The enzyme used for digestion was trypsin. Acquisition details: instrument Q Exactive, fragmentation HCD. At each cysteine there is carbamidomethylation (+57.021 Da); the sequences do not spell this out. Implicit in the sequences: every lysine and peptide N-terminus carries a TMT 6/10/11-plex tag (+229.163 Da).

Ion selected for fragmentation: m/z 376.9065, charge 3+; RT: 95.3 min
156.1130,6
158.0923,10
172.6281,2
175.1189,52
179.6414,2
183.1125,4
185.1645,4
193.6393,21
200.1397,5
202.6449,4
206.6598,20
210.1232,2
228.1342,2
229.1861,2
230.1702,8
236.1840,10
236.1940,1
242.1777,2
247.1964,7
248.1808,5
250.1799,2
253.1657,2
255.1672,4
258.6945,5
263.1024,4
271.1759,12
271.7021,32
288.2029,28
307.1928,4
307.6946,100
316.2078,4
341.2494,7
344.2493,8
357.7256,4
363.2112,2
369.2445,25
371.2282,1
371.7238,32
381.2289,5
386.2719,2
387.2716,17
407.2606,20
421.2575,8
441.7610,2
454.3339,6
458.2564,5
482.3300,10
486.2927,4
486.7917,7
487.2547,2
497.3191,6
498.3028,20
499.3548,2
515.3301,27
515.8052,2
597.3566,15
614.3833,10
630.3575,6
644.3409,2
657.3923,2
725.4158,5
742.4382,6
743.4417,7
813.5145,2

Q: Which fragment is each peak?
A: {"175.1189": "y1", "288.2029": "y2", "387.2716": "y3", "515.3301": "y4", "630.3575": "y5", "743.4417": "y6", "386.2719": "b1", "193.6393": "b1^2", "499.3548": "b2", "250.1799": "b2^2", "614.3833": "b3", "307.6946": "b3^2", "742.4382": "b4", "371.7238": "b4^2", "421.2575": "b5^2", "158.0923": "y1-17", "271.1759": "y2-17", "497.3191": "y4-18", "498.3028": "y4-17", "482.3300": "b2-17", "597.3566": "b3-17", "725.4158": "b4-17", "363.2112": "b4-17^2", "371.2282": "precursor-17^3", "200.1397": "int(QV-28)", "228.1342": "int(QV)", "230.1702": "tag ion"}

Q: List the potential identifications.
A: RLDQVIR [very strong]

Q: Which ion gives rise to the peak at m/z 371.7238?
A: Ion b4^2 is the peak at m/z 371.7238: the first 4 residues (RLDQ), charge 2+.

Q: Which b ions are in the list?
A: b1, b2, b3, b4 and b5.